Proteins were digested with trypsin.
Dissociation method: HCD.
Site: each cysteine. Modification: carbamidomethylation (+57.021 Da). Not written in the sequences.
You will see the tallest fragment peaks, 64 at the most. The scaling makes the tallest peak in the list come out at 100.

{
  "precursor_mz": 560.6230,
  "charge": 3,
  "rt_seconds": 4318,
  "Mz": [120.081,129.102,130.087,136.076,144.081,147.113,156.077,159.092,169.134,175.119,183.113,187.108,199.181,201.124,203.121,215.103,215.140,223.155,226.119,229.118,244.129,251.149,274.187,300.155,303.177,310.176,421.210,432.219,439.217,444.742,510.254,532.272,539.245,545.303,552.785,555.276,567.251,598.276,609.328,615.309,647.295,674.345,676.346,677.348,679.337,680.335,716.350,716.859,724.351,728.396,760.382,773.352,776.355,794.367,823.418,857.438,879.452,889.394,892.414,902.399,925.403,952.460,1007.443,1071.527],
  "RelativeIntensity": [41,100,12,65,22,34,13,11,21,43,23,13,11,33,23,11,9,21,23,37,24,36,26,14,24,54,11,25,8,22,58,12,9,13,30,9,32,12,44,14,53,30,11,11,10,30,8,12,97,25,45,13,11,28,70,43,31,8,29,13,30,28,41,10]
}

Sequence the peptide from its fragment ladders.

With a charge of 3+, the precursor at m/z 560.6230 amounts to 1678.847 Da as a neutral molecule.

y ions read from the C-terminal end; the starting point is water plus a proton (19.018):
y1 147.113: +128.095 = K
y2 310.176: +163.063 = Y
y3 439.217: +129.041 = E
y4 510.254: +71.037 = A
y5 609.328: +99.074 = V
y6 724.351: +115.023 = D
y7 823.418: +99.067 = V
y8 952.460: +129.042 = E
Delta (MH+ - last y): 727.39 = a stretch of undetermined residues

Beginning at a proton (1.007), read the b ions from the N-terminus:
b? 615.309: +614.302 = a stretch of undetermined residues
b? 728.396: +113.087 = L/I
b? 857.438: +129.042 = E
b? 1071.527: +214.089 = tentatively D + V, order unknown

Together the steps give (614.302 Da)LEVDVAEYK, with each open stretch written as its mass. Read L as L or I.

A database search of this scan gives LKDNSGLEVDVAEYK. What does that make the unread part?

LKDNSG weighs 614.302, for the gap of 614.302.
The whole peptide comes to 1678.841 Da, against 1678.847 measured.

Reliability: near certain
Marked peaks: 129.10 -> y1-H2O, 724.35 -> y6, 823.42 -> y7, 136.08 -> immonium Y, 510.25 -> y4, 310.18 -> y2, 609.33 -> y5, 857.44 -> b8, 147.11 -> y1, 552.79 -> y10-H2O^2, 952.46 -> y8, 728.40 -> b7, 300.16 -> internal-GLE, 615.31 -> b6, 130.09 -> y1-NH3, 598.28 -> b6-NH3, 421.21 -> y3-H2O, 1071.53 -> b10, 439.22 -> y3